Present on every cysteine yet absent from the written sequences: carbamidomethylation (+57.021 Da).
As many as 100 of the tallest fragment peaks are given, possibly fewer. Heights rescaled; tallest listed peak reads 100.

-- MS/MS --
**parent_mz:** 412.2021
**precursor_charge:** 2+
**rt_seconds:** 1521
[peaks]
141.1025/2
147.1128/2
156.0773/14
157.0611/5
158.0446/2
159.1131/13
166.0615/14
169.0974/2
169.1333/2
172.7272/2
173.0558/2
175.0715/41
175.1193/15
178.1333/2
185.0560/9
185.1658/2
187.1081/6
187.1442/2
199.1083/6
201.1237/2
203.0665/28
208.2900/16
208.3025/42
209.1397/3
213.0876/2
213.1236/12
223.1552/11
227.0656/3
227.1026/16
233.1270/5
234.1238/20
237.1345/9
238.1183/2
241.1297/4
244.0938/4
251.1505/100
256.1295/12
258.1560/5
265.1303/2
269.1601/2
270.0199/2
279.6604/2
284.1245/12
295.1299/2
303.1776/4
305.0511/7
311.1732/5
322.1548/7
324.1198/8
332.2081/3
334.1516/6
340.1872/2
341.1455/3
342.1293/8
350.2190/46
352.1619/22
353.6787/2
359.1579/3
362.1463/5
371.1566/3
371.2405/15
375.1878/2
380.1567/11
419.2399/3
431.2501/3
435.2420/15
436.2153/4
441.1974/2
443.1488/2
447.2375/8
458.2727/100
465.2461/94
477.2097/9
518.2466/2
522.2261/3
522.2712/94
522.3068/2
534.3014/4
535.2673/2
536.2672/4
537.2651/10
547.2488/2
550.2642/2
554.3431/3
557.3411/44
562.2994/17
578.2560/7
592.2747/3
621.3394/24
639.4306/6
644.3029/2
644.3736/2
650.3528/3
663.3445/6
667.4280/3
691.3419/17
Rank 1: DSVSLM[+15.9949]R (secure, 98%)
Formula: C32H58N10O13S; Matched intensity: 39%; Backbone bonds with an ion: 5 of 6; Protein: Macrophage colony-stimulating factor 1 receptor (Csf1r, P09581); Position in protein: 136-142; Protein's organism: Mus musculus; Precursor neutral mass: 822.390 Da
Explained peaks: {"175.0715": "a2", "175.1193": "y1", "185.0560": "b2-H2O", "203.0665": "b2", "258.1560": "y2-CH4SO", "284.1245": "b3-H2O", "311.1732": "y5^2", "322.1548": "y2", "371.1566": "b4-H2O", "371.2405": "y3-CH4SO", "435.2420": "y3", "458.2727": "y4-CH4SO", "522.2712": "y4", "557.3411": "y5-CH4SO", "621.3394": "y5", "644.3736": "y6-CH4SO", "691.3419": "y6-NH3"}

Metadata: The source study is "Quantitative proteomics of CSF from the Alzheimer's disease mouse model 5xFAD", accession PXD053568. The sample material stems from Mus musculus. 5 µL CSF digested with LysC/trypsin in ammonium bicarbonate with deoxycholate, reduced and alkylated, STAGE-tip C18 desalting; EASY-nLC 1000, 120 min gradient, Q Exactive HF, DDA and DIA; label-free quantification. Experimental condition: material: cerebrospinal fluid. Digestion: trypsin. MS instrument: Q Exactive HF | fragmentation: HCD.